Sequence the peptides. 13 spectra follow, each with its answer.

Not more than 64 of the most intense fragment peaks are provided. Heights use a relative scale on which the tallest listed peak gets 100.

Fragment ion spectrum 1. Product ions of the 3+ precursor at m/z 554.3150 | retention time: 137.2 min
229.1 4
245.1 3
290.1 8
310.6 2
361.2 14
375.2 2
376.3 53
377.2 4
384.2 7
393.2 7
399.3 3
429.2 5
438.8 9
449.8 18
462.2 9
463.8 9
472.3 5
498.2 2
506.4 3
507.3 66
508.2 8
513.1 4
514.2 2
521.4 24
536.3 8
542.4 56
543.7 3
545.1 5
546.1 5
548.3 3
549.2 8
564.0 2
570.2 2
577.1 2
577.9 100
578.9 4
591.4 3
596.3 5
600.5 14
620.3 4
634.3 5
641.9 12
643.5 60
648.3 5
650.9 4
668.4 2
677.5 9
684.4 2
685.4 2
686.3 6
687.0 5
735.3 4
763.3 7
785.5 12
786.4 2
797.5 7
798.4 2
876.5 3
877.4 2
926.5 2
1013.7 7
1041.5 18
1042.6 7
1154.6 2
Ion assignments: y2 +DR (290.1), y3 +A (361.2), y4 +T (462.2), y5 +S (549.2), y6 +V (648.3), y7 +D (763.3), y8 +I (876.5), y8(2+) (438.8), b5 (785.5), b6(2+) +I (449.8), b7 +D (1013.7), b7(2+) (507.3), b9(2+) +VS (600.5), b9-18(2+) (591.4), b10-18(2+) (641.9), b11-18(2+) (677.5), b5 13C (786.4), y8 13C (877.4)
Best hit: [TMT6plex]-LLETVIDVSTADR
Match confidence: 0.90
Close rivals: none

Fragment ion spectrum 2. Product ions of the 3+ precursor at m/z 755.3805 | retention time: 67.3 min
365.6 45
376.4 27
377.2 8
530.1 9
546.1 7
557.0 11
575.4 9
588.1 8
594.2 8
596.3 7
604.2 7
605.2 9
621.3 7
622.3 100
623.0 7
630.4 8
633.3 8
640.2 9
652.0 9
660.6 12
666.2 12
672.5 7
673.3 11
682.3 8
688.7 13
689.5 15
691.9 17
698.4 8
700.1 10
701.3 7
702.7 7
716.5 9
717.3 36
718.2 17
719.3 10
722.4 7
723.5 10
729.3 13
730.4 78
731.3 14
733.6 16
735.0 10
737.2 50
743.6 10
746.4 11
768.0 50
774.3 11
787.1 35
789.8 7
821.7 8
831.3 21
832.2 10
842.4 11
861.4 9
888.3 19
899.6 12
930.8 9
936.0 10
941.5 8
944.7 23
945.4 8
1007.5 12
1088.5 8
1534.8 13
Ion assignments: y1 +K[TMT6plex] (376.4), y3 +EQ (633.3), y4 +P (730.4), y4(2+) (365.6), y5 +T (831.3), y6 +L (944.7), b11(2+) (717.3), b12 +T (1534.8), b12(2+) (768.0), b15(2+) +PEQ (945.4), b8-18(2+) (530.1), b10-18(2+) (652.0), b15-18(2+) (936.0), y1 13C (377.2), y4 13C (731.3), y5 13C (832.2)
Best hit: [TMT6plex]-SITSNNDDEDLTPEQK[TMT6plex]
Match confidence: 0.90
Close rivals: none

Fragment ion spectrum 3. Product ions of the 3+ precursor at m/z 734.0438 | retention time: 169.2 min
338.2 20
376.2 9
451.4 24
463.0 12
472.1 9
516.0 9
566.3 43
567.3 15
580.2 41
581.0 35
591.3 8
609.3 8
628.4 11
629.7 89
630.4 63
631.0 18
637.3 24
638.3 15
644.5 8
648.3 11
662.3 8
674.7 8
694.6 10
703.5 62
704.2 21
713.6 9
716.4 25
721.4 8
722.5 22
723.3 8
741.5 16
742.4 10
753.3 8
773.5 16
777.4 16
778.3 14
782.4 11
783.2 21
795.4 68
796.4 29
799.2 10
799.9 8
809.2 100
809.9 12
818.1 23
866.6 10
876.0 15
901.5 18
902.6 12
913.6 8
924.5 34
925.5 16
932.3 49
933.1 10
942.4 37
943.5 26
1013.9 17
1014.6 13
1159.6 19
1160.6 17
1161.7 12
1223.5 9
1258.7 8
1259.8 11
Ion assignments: y2 +YR (338.2), y3 +L (451.4), y4 +D (566.3), y5 +A (637.3), y7 +GT (795.4), y8 +F (942.4), y8(2+) (472.1), b4 (628.4), b5 +L (741.5), b6 +C[Carbamidomethyl] (901.5), b8 +EE (1159.6), b8(2+) (580.2), b9 +V (1258.7), b9(2+) (629.7), b10(2+) +F (703.5), b12(2+) +GT (782.4), b13(2+) +A (818.1), b15(2+) +DL (932.3), y7-18 (777.4), b10-18(2+) (694.6), b12-18(2+) (773.5), b13-18(2+) (809.2), b14-18(2+) (866.6), y4 13C (567.3), b5 13C (742.4), y7 13C (796.4), b6 13C (902.6), y8 13C (943.5), b8 13C (1160.6)
Best hit: [TMT6plex]-GLLDLC[Carbamidomethyl]EEVFGTADLYR
Match confidence: 0.99
Close rivals: none

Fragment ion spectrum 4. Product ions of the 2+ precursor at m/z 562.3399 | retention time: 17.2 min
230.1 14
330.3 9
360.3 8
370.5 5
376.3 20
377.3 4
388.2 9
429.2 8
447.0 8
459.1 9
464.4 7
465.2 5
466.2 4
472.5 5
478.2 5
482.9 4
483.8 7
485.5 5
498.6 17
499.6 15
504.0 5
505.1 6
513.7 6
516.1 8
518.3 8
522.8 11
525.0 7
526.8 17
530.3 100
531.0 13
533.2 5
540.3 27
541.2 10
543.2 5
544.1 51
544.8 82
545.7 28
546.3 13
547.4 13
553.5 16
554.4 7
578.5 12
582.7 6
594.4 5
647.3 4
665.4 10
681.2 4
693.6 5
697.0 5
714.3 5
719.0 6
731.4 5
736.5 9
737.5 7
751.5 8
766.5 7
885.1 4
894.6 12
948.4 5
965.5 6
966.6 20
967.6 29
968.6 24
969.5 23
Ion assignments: y1 +K[TMT6plex] (376.3), y4 +STT (665.4), y5 +A (736.5), b2 +[TMT6plex]-GT (388.2), b4 +AS (546.3), a2 (360.3), a4 (518.3), prec-18(2+) (553.5), y1 13C (377.3)
Best hit: [TMT6plex]-GTASTTK[TMT6plex]
Match confidence: 0.90
Close rivals: none

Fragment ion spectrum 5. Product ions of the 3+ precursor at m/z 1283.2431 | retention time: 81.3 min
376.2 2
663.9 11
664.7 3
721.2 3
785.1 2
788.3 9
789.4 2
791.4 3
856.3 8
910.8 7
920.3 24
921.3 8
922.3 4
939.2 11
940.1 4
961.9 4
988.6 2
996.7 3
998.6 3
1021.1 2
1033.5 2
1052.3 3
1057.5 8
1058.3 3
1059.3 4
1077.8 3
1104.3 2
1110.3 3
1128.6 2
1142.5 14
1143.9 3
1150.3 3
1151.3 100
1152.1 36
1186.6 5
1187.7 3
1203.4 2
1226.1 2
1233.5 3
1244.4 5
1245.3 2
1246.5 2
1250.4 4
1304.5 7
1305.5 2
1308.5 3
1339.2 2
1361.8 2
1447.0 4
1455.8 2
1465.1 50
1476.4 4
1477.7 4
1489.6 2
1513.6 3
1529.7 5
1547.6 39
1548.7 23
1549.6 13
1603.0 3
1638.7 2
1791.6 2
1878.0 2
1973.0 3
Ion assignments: y1 +K[TMT6plex] (376.2), y5 (788.3), y8 +GPD (1057.5), y11(2+) +GPD (663.9), y17(2+) (939.2), y18(2+) +D (996.7), y21(2+) +PPD (1151.3), y22(2+) +A (1186.6), y28(2+) (1465.1), y31(2+) +M[Oxidation]AE (1638.7), b7 (791.4), b8 +E (920.3), b11 +PSE (1233.5), b12 +A (1304.5), b14 +GD (1476.4), b15 +A (1547.6), y21-17(2+) or y21-18(2+) (1142.5), y5 13C (789.4), b8 13C (921.3), b12 13C (1305.5), b15 13C (1548.7)
Best hit: [TMT6plex]-GGGGDM[Oxidation]AEPSEAGDAPPDDGPPGELGPDGPDGPEEK[TMT6plex]
Match confidence: 0.90
Close rivals: none

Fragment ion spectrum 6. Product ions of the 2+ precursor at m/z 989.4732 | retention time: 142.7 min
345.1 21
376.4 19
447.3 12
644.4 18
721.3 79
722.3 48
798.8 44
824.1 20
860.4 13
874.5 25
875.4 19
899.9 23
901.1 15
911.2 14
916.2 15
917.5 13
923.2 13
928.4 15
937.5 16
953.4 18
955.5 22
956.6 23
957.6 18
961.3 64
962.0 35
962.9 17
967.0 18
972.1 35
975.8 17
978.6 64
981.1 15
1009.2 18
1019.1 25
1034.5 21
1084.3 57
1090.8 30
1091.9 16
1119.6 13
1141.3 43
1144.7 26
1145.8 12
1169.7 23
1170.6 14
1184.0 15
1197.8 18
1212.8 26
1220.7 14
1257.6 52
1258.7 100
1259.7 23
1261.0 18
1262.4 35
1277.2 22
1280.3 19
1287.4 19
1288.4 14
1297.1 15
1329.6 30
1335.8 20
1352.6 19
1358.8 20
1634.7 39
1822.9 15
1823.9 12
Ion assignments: y6 (644.4), y8 +SE (860.4), y11 +SFY (1257.6), b4 (721.3), b6 +SF (955.5), b6-18 (937.5), b1 or y3 (345.1), b4 13C (722.3)
Best hit: [TMT6plex]-DNFDSFYSEVAELGR
Match confidence: 0.90
Close rivals: none

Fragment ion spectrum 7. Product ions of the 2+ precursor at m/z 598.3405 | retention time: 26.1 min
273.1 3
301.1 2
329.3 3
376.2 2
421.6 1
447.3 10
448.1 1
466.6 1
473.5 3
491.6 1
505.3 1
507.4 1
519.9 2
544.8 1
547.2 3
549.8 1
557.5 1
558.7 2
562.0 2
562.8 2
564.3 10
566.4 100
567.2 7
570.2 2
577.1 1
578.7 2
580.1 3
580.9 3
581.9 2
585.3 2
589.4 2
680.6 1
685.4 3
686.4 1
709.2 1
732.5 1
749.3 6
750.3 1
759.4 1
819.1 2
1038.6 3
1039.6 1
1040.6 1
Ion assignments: y1 +K[TMT6plex] (376.2), y2 +A (447.3), b1 +[TMT6plex]-V (329.3), b5 (749.3), prec-18(2+) (589.4), y2 13C (448.1), b5 13C (750.3)
Best hit: [TMT6plex]-VASM[Oxidation]DAK[TMT6plex]
Match confidence: 0.90
Close rivals: none

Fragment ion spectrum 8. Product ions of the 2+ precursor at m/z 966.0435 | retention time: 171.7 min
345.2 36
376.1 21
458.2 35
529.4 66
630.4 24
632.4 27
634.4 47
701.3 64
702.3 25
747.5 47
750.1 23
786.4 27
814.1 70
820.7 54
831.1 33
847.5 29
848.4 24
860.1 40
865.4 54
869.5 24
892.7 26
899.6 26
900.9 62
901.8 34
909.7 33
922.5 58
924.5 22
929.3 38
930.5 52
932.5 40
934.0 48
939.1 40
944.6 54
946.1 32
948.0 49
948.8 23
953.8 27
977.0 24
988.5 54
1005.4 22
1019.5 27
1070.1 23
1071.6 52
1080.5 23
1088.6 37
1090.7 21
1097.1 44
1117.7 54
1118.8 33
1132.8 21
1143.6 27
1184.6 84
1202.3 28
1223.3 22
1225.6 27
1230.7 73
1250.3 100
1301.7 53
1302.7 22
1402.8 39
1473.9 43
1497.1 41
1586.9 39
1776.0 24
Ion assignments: y5 (634.4), y6 +L (747.5), y8 +QL (988.5), y9 +E (1117.7), y10 +L (1230.7), y11 +A (1301.7), y12 +T (1402.8), y13 +A (1473.9), y14 +L (1586.9), b1 +[TMT6plex]-D (345.2), b2 +L (458.2), b3 +A (529.4), b4 +T (630.4), b5 +A (701.3), b8 +LEQ (1071.6), b9 +L (1184.6), b12 +LQA (1497.1), a6 (786.4), b5 13C (702.3), y9 13C (1118.8), y11 13C (1302.7)
Best hit: [TMT6plex]-DLATALEQLLQAYPR
Match confidence: 0.99
Close rivals: none

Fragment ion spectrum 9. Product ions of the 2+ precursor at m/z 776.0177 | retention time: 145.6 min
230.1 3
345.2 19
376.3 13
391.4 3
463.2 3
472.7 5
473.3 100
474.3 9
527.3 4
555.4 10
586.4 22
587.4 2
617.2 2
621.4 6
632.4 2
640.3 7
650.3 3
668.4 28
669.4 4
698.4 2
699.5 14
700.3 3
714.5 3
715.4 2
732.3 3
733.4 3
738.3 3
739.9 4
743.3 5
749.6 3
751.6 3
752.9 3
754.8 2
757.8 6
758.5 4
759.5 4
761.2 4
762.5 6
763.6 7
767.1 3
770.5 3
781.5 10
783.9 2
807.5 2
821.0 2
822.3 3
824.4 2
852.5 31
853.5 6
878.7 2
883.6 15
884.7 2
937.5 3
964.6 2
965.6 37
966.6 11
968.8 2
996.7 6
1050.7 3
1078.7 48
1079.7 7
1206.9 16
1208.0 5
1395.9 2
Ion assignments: y1 +K[TMT6plex] (376.3), y2 +P (473.3), y3 +I (586.4), y4 +I (699.5), y5 +A (770.5), y6 +L (883.6), y7 +L (996.7), y9 +PL (1206.9), b1 +[TMT6plex]-D (345.2), b3 +PL (555.4), b4 +L (668.4), b5 +L (781.5), b6 +A (852.5), b7 +I (965.6), b8 +I (1078.7), b5-18 (763.6), a3 (527.3), a4 (640.3), a8 (1050.7), prec-18(2+) (767.1), y2 13C (474.3), y3 13C (587.4), b4 13C (669.4), y4 13C (700.3), b6 13C (853.5), y6 13C (884.7), b7 13C (966.6), b8 13C (1079.7), y9 13C (1208.0)
Best hit: [TMT6plex]-DPLLLAIIPK[TMT6plex]
Match confidence: 0.99
Close rivals: none

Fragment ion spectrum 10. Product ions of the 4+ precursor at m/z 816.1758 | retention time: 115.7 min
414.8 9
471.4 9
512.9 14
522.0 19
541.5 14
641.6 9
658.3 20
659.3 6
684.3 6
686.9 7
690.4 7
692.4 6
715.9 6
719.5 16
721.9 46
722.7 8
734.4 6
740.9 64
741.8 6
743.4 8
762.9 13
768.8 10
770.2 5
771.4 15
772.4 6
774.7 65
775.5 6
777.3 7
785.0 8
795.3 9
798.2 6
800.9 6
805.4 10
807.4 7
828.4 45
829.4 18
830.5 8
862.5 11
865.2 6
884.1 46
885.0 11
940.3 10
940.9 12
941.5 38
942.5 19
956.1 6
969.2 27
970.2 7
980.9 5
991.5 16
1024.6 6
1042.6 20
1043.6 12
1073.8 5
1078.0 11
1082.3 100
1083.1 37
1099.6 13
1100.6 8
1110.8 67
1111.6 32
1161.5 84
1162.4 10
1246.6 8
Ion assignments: y6 (684.3), y11(2+) (641.6), y12(2+) +R (719.5), y13(2+) +S (762.9), y15(2+) +EI (884.1), y16(2+) +I (940.9), y17(2+) +G (969.2), y19(2+) +PE (1082.3), y19(3+) (721.9), y20(2+) +G (1110.8), y20(3+) (740.9), y21(2+) +T (1161.5), y21(3+) (774.7), b4 (658.3), b5 +L (771.4), b6 +G (828.4), b6(2+) (414.8), b7 +I (941.5), b7(2+) (471.4), b8 +T (1042.6), b8(2+) (522.0), b9 +G (1099.6), b17(2+) (991.5), y7-18 (795.3), a5 (743.4), b4 13C (659.3), b5 13C (772.4), b6 13C (829.4), b7 13C (942.5), b8 13C (1043.6), b9 13C (1100.6)
Best hit: [TMT6plex]-EALDLGITGPEGIEISRPEELEAEATHR
Match confidence: 0.90
Close rivals: none

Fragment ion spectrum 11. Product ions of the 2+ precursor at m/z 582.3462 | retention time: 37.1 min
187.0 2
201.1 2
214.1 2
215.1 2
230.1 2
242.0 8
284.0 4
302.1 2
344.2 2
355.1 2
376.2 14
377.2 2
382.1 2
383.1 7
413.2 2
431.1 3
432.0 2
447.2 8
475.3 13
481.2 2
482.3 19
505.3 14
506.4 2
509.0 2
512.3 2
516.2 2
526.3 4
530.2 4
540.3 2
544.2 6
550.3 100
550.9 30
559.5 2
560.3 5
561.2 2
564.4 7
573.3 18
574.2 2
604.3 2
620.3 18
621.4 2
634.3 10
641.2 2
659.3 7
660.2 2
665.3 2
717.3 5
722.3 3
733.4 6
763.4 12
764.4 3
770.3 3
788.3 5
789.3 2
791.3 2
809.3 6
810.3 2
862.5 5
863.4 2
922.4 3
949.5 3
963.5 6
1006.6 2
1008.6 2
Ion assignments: y1 +K[TMT6plex] (376.2), y3 +PS (560.3), b3 +[TMT6plex]-AGM[Oxidation] (505.3), b4 +V (604.3), b6 +PS (788.3), b6-18 (770.3), prec-18(2+) (573.3), y1 13C (377.2), b3 13C (506.4), y3 13C (561.2), b6 13C (789.3)
Best hit: [TMT6plex]-AGM[Oxidation]VPSK[TMT6plex]
Match confidence: 0.90
Close rivals: none

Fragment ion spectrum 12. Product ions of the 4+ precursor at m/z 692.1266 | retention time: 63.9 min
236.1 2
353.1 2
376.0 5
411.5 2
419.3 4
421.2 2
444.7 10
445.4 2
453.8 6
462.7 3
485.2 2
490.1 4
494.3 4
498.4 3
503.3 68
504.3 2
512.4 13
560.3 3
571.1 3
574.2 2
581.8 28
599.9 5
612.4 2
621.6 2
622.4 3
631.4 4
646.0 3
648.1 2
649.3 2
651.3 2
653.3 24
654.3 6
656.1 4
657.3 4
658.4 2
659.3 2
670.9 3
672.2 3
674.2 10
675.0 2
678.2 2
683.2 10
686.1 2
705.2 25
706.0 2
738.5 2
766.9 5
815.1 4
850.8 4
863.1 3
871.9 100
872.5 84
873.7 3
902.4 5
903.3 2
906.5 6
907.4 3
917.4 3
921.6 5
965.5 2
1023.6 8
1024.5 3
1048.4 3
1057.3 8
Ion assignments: y8 (902.4), y11(2+) +SEK[TMT6plex] (738.5), y12(2+) +G (766.9), y14(2+) +PL (871.9), y14(3+) (581.8), y15(2+) +V (921.6), y18(2+) +PSS (1057.3), y18(3+) (705.2), b3 +[TMT6plex]-APS (485.2), b5 +PA (653.3), b9 (1023.6), b9(2+) (512.4), b8-18 (906.5), b5 13C (654.3), y8 13C (903.3), b8-18 13C (907.4)
Best hit: [TMT6plex]-APSPAPSSVPLGSEK[TMT6plex]PSNVSQDR
Match confidence: 0.90
Close rivals: none

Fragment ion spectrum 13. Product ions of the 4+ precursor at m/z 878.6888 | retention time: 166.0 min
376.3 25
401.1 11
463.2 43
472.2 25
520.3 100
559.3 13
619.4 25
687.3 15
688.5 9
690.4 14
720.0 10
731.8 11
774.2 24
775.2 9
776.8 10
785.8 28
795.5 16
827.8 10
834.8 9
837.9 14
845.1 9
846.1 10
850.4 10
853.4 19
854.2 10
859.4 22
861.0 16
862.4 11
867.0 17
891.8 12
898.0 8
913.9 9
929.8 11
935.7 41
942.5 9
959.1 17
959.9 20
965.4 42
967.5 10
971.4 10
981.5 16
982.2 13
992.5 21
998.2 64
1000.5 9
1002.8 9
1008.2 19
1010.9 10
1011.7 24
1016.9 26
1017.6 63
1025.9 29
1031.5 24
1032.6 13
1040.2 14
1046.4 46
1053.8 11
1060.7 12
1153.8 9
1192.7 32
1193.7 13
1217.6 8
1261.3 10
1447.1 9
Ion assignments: y1 +K[TMT6plex] (376.3), y2 +S (463.2), y3 +G (520.3), y4 +V (619.4), y5 +A (690.4), y14(2+) (862.4), y15(2+) +A (898.0), y16(2+) +F (971.4), b3 +[Acetyl]-MNL (401.1), b4 +A (472.2), b5 +S (559.3), b6 +Q (687.3), b7 +S (774.2), b10 +GEA (1031.5), b16(2+) (785.8), b17(2+) +F (859.4), b20(2+) +ANF (1025.9), b24(2+) (1261.3), b28(2+) (1447.1), b16-18(2+) (776.8), b17-18(2+) (850.4), b6 13C (688.5), b7 13C (775.2), b10 13C (1032.6)
Best hit: [Acetyl]-MNLASQSGEAGAGQLLFANFNQDNTSLAVGSK[TMT6plex]
Match confidence: 0.90
Close rivals: none

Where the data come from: Biological source: Homo sapiens. Chemoproteomic target identification for a tau-aggregate clearing compound: SH-SY5Y cells were treated with photoaffinity/alkyne probe compounds with or without excess competitor compound, and probe-labelled proteins were enriched and quantified by TMT multiplexing. The study aims to find the protein targets (e.g. ER thioredoxin-domain proteins) that mediate tau aggregate clearance. Sample conditions: strain: SH-SY5Y; material: cell lysate; extract: streptavidin enrichment of probe-labelled proteins. Enzyme used for proteolysis: trypsin. The instrument was Orbitrap Fusion Lumos, and the fragmentation method was CID. Fragment m/z values are accurate only to about 0.5.